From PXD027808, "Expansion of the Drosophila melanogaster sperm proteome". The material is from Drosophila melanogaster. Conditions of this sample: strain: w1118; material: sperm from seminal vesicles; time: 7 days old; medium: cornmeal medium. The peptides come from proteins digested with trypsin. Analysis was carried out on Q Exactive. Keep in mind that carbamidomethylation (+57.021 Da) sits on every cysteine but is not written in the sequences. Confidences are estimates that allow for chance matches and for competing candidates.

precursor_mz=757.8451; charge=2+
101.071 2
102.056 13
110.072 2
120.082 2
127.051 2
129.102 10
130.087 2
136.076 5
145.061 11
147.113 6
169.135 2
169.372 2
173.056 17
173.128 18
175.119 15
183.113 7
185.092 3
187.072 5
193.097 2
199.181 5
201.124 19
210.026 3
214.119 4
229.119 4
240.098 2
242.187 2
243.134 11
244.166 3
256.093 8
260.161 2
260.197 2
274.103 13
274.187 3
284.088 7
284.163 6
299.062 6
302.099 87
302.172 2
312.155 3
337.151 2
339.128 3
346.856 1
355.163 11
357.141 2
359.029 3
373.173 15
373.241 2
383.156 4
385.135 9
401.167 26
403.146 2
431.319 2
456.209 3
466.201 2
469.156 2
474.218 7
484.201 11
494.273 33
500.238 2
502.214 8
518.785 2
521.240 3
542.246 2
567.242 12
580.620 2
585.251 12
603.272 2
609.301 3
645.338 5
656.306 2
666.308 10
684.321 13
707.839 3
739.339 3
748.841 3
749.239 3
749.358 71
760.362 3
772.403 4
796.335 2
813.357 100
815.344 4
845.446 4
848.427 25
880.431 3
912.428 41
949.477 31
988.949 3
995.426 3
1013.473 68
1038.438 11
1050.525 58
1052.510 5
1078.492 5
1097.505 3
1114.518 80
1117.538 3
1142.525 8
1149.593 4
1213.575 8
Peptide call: N(+0.98)GEVTTVGM(+15.99)DGYVR
ID confidence: 0.99
Calculated monoisotopic mass: 1513.6719 Da
Explained intensity: 78%
Bond coverage: 10 of 13
Taxon: Drosophila melanogaster
Order taken from the database: N1-G2, G8-M9, G11-Y12
Interpreted peaks:
y1: 175.12
y2: 274.19
y4: 494.27
y5: 609.30
y7: 813.36
y8: 912.43
y9: 1013.47
y10: 1114.52
b2: 173.06
b3: 302.10
b4: 401.17
b5: 502.21
y7-CH4SO: 749.36
y7-NH3: 796.34
y8-CH4SO: 848.43
y9-CH4SO: 949.48
y10-CH4SO: 1050.53
y10-NH3: 1097.51
y11-CH4SO: 1149.59
b3-H2O: 284.09
b4-H2O: 383.16
b5-H2O: 484.20
b6-H2O: 585.25
b7-H2O: 684.32
a2: 145.06
a3: 274.10
a4: 373.17
a5: 474.22
p-H2O 2+: 748.84
VT-CO internal: 173.13
VT-H2O internal: 183.11
GE internal: 187.07
VT internal: 201.12
EV internal: 229.12
VTT-H2O internal: 284.16
VTT internal: 302.17
imm E: 102.06
imm Y: 136.08